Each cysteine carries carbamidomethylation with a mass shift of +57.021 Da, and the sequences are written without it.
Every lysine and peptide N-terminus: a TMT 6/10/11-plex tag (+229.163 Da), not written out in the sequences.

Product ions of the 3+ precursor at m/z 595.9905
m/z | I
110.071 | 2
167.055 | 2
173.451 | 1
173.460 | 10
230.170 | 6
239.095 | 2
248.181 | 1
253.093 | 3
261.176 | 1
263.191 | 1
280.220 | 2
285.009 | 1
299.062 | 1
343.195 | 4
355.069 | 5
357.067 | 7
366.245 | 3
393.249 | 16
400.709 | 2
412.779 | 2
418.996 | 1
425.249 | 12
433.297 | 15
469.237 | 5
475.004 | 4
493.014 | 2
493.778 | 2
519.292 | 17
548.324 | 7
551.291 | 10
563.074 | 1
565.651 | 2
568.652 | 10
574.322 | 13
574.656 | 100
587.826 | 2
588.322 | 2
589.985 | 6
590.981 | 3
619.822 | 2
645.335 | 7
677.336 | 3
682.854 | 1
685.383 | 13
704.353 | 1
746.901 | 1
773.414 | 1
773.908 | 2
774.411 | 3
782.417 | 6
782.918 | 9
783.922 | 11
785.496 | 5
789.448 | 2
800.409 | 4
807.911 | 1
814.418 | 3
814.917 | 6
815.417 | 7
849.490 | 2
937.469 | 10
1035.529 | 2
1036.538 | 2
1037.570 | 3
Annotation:
ion	m/z
y2	433.297
y3	548.324
y4	685.383
y4 2+	343.195
y5	800.409
y5 2+	400.709
y6	937.469
y6 2+	469.237
b3	849.490
b3 2+	425.249
b4 2+	493.778
b5 2+	551.291
b6 2+	619.822
b7 2+	677.336
b3-CH4SO	785.496
b5-CH4SO	1037.570
precursor-CH4SO 3+	574.656
precursor-H2O 3+	589.985
immonium H	110.071
tag ion	230.170
Best match: KM(ox)DHDHDGK, very high, 99%
PTMs: oxidation on M2; Elemental formula: C67[13C]12H127N18[15N]3O23S; Calculated mass: 1784.9448 Da; Precursor error: +2.7 ppm; Explained intensity: 53%; Bond coverage: 5 of 8; Protein: Calaxin (CLXN, Q9HAE3); Protein positions: 156-164; Species: Homo sapiens; Precursor neutral mass: 1784.950 Da; Order taken from the database: K1-D3, G8-K9

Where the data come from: Species: Homo sapiens. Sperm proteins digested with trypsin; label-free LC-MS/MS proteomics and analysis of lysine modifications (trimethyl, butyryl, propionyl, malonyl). Experimental condition: material: sperm from semen; clinical group: normal. Protease used: trypsin. Fragment spectra were generated by HCD and measured on Orbitrap Fusion.